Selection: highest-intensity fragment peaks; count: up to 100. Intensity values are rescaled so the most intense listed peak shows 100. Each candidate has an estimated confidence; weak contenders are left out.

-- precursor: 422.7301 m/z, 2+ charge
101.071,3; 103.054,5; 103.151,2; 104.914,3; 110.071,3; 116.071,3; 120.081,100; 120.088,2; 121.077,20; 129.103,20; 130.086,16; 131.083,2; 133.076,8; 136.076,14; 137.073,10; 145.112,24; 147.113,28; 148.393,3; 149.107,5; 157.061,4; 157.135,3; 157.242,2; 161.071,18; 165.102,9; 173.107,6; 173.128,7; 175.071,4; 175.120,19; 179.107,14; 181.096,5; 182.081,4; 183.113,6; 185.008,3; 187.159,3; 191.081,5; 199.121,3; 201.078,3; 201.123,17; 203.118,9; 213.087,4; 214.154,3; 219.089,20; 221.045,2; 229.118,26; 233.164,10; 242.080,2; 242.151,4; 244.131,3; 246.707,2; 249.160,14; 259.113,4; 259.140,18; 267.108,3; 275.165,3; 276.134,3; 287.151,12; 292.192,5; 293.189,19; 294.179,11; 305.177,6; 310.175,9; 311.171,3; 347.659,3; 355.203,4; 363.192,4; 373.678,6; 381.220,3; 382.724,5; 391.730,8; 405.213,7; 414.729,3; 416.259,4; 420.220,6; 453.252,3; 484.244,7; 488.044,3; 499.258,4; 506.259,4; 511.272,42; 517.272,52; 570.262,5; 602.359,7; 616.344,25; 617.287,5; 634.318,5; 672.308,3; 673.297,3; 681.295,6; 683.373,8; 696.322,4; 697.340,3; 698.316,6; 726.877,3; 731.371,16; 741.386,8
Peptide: IDVPSSAR
ID confidence: 0.95
Modified residues: none; Chemical formula: C35H61N11O13; Error: +0.7 ppm; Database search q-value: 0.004; Protein match: Heat shock 70 kDa protein 14 (LOC112276629, A0A2K1IF74); Organism: Physcomitrium patens; Precursor neutral mass: 843.446 Da; Order not fixed by the main ion series: S5-A7
What each peak is:
y1: 175.120
a2: 201.123
b2: 229.118
y5²⁺: 259.140
b3-H2O: 310.175
y4: 420.220
y5-H2O: 499.258
y5: 517.272
y6: 616.344
y7: 731.371

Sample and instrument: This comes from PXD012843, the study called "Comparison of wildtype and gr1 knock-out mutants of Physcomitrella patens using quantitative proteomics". Organism of origin: Physcomitrium patens. 15N metabolic labelling of protonema, mill homogenisation, SDS extraction, FASP tryptic digestion; nanoLC C18 50 cm gradient on Q Exactive Plus, positive mode, top-12 HCD data-dependent acquisition. Protease: trypsin. Fragmentation used: HCD.